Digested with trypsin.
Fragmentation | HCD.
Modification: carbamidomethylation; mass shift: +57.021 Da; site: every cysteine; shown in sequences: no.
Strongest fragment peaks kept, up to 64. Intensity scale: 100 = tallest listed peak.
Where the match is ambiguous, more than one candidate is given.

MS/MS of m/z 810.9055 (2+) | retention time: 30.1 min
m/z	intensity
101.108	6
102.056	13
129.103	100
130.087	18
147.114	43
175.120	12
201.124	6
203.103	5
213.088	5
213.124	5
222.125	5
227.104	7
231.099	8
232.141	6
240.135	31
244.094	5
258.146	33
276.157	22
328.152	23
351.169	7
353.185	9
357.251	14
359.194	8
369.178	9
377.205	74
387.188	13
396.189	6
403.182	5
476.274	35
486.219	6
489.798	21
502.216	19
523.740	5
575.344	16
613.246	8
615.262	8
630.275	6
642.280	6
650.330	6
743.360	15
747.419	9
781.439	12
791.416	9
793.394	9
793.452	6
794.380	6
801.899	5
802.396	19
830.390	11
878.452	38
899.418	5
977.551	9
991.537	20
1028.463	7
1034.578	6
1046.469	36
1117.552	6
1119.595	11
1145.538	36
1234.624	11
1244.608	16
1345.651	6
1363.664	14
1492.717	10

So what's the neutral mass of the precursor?
First m/z − 1.00728, then × 2: 1619.796 Da.

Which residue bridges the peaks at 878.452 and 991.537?
Delta = 113.085; match: leucine or isoleucine (L/I) (residue mass 113.084).

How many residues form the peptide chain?
Number of residues: 14.

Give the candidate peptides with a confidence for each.
KEEDQLSSEVVTEK (0.99)

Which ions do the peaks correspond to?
{"y1-H2O": 129.10, "y3": 377.21, "y1": 147.11, "y8": 878.45, "b10": 1145.54, "b9": 1046.47, "y4": 476.27, "b2": 258.15, "b2-H2O": 240.14, "y2": 276.16, "y9": 991.54, "b4": 502.22, "p-NH3^2": 802.40, "y1-NH3": 130.09, "b11": 1244.61, "y5": 575.34, "b6": 743.36, "y12": 1363.66, "b3": 387.19, "E immonium": 102.06, "b7": 830.39, "y10": 1119.60, "y11": 1234.62, "y13": 1492.72, "y7": 791.42, "b3-H2O": 369.18, "a3": 359.19, "b5-NH3": 613.25, "internal TE": 231.10, "b9-H2O": 1028.46, "a1": 101.11, "internal LS": 201.12, "b5": 630.28, "internal EDQL": 486.22, "b12": 1345.65, "internal TE-H2O": 213.09, "b8-H2O": 899.42, "internal DQ": 244.09, "internal TE-CO": 203.10, "internal SSEV": 403.18, "b9^2": 523.74, "p-H2O^2": 801.90}